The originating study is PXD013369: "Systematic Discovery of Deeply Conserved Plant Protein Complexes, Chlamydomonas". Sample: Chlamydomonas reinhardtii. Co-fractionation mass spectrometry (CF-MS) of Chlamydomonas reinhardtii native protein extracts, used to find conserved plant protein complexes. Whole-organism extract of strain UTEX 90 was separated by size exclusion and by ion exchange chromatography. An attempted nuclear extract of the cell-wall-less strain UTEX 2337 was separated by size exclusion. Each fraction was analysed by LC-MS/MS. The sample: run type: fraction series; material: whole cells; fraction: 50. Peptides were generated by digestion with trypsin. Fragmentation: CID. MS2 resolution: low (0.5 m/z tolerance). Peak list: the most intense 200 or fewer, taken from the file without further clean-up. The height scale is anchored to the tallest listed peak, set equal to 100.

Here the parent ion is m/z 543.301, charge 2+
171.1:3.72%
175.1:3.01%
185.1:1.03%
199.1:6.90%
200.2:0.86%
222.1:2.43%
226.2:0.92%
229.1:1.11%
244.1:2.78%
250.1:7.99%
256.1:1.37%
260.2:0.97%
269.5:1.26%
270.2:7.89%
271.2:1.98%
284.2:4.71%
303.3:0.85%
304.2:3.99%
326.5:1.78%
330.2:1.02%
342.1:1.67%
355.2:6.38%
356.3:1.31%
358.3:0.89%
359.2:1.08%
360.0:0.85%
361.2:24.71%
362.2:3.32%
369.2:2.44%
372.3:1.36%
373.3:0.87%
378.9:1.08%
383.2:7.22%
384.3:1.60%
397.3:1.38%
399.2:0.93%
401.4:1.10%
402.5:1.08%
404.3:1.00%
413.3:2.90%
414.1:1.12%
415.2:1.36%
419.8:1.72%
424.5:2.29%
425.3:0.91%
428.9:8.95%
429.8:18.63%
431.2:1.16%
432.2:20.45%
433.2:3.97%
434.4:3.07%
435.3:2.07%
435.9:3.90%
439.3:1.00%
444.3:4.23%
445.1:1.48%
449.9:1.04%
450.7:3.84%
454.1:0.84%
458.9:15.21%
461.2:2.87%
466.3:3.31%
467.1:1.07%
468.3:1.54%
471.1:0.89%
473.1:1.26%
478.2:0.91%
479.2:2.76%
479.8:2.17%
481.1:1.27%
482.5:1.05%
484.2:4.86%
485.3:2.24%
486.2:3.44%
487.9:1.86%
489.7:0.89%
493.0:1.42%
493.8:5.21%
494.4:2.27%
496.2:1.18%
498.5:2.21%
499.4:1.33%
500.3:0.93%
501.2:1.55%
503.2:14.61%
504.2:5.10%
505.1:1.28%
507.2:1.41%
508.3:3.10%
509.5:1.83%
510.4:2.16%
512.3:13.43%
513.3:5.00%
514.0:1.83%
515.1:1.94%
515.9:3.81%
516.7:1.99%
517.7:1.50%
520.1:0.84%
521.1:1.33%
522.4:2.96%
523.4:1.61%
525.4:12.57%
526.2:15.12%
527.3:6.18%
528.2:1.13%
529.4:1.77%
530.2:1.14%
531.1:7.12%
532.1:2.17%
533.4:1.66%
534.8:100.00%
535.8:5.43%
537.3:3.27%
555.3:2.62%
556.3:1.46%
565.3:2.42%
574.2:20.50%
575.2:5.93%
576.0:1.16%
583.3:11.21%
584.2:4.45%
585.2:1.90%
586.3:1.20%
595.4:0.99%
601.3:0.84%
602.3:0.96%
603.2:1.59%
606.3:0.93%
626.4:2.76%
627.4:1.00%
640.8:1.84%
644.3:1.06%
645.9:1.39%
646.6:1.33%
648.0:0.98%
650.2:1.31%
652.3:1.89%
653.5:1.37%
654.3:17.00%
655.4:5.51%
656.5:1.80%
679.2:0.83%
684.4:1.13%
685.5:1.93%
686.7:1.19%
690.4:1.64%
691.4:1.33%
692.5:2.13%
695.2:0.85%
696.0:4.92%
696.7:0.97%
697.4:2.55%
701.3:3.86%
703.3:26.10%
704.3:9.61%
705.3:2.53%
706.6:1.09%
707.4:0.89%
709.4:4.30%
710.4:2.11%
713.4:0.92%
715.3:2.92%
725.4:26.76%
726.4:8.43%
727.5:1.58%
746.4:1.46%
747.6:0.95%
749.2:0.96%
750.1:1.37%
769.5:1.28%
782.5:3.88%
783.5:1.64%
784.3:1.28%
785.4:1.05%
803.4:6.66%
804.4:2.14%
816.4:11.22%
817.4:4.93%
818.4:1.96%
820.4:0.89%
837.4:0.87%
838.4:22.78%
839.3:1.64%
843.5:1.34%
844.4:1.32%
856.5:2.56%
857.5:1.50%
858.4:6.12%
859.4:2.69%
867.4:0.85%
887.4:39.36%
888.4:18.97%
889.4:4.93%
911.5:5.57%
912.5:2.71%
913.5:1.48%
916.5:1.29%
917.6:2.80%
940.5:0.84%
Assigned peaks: 175.1 is y1, 304.2 is y2, 361.2 is y3, 432.2 is y4, 503.2 is y5, 574.2 is y6, 703.3 is y7, 816.4 is y8, 887.4 is y9, 199.1 is b2, 270.2 is b3, 383.2 is b4, 512.3 is b5, 583.3 is b6, 654.3 is b7, 725.4 is b8, 782.5 is b9, 911.5 is b10, 486.2 is y5-NH3, 565.3 is b6-H2O, 171.1 is a2, 355.2 is a4, 362.2 is y3 iso1, 384.3 is b4 iso1, 433.2 is y4 iso1, 504.2 is y5 iso1, 513.3 is b5 iso1, 575.2 is y6 iso1, 584.2 is b6 iso1, 655.4 is b7 iso1, 704.3 is y7 iso1, 726.4 is b8 iso1, 783.5 is b9 iso1, 817.4 is y8 iso1, 888.4 is y9 iso1, 912.5 is b10 iso1
Top hit: VVALEAAAGER (99%)
Theoretical neutral mass: 1084.5877 Da | Matched intensity: 42% | Cleavages seen: 9 of 10 | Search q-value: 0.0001